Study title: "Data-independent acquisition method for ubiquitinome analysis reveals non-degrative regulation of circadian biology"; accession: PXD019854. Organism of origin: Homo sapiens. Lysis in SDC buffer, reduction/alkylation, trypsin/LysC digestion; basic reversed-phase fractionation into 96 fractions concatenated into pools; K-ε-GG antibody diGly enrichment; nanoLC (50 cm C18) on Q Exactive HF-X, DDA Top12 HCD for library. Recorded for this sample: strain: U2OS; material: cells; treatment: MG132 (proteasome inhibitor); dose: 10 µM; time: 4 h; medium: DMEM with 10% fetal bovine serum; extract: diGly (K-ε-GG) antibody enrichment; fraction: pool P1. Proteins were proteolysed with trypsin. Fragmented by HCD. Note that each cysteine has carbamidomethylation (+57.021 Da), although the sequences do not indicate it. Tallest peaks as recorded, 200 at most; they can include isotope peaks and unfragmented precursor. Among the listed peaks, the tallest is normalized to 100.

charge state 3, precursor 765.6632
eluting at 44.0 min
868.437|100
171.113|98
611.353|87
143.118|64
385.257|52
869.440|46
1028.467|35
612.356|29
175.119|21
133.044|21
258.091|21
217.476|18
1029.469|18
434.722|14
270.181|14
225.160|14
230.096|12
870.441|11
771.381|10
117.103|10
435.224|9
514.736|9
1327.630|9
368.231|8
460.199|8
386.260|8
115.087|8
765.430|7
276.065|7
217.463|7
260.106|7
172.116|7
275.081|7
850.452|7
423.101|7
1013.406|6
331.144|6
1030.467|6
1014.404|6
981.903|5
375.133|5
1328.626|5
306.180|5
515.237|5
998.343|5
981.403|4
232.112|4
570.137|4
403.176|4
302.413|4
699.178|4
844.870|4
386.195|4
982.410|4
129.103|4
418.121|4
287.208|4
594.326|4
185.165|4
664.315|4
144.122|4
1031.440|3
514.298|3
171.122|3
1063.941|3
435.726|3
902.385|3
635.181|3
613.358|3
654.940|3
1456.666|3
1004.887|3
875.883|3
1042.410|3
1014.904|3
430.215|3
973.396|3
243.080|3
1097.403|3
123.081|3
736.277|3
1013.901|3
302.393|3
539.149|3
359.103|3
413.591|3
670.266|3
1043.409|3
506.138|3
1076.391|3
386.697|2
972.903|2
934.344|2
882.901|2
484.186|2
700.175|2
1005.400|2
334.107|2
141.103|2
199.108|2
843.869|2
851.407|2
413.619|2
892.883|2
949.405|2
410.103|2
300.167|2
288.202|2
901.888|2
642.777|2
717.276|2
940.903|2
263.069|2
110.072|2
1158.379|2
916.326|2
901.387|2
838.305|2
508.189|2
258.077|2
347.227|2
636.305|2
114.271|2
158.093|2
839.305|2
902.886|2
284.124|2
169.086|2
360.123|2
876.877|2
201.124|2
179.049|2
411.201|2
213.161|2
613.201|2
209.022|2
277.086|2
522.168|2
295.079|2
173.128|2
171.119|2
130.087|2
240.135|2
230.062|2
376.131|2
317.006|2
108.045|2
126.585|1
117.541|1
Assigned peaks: [(175.119, "y1"), (288.202, "y2"), (385.257, "y3"), (514.298, "y4"), (611.353, "y5"), (306.180, "y5++"), (771.381, "y6"), (386.195, "y6++"), (868.437, "y7"), (434.722, "y7++"), (1028.467, "y8"), (514.736, "y8++"), (1327.630, "y10"), (664.315, "y10++"), (1456.666, "y11"), (875.883, "y13++"), (1013.406, "y15++"), (171.113, "b2"), (270.181, "b3"), (430.215, "b4"), (158.093, "y1-NH3"), (368.231, "y3-NH3"), (594.326, "y5-NH3"), (851.407, "y7-NH3"), (981.403, "y15-CH4SO++"), (1004.887, "y15-NH3++"), (143.118, "a2"), (230.096, "internal CP-CO"), (232.112, "internal VC-CO"), (258.091, "internal CP"), (260.106, "internal VC"), (263.069, "internal DM[+15.9949]"), (276.065, "internal CD"), (277.086, "internal M[+15.9949]E"), (295.079, "internal M[+15.9949]M[+15.9949]"), (300.167, "internal GK[+114.0429]"), (331.144, "internal AVC"), (334.107, "internal M[+15.9949]EG"), (375.133, "internal VCD"), (403.176, "internal K[+114.0429]C"), (410.103, "internal DM[+15.9949]M[+15.9949]"), (418.121, "internal CPC"), (423.101, "internal CDM[+15.9949]"), (460.199, "internal GK[+114.0429]C"), (484.186, "internal PCPE"), (522.168, "internal VCDM[+15.9949]"), (539.149, "internal DM[+15.9949]M[+15.9949]E"), (570.137, "internal CDM[+15.9949]M[+15.9949]"), (133.044, "Imm-C(cam)"), (144.122, "a2 13C"), (172.116, "b2 13C"), (386.260, "y3 13C"), (386.697, "y6++ 13C"), (435.224, "y7++ 13C"), (435.726, "y7++ 13C2"), (515.237, "y8++ 13C"), (612.356, "y5 13C"), (613.358, "y5 13C2"), (869.440, "y7 13C"), (870.441, "y7 13C2"), (981.903, "y15-CH4SO++ 13C"), (982.410, "y15-CH4SO++ 13C2"), (1013.901, "y15++ 13C"), (1014.404, "y15++ 13C2"), (1014.904, "y15++ 13C3"), (1029.469, "y8 13C"), (1030.467, "y8 13C2"), (1328.626, "y10 13C")]
Leading candidate: VAVCDM[+15.9949]M[+15.9949]EGK[+114.0429]CPCPEPLR
Confidence: 0.99
Mods: oxidation on M6, oxidation on M7 and a diglycine remnant of ubiquitin on K10; Chemical formula: C91H151N27O32S5; Monoisotopic mass: 2293.9622 Da; Precursor error: +2.4 ppm; Bond coverage: 14 of 17; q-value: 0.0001; Source protein: Ubiquitin-conjugating enzyme E2 Z (UBE2Z, Q9H832); Protein positions: 251-268; Protein's organism: Homo sapiens; Precursor neutral mass: 2293.968 Da; Residues whose order the peaks leave open: V1-A2, G9-K10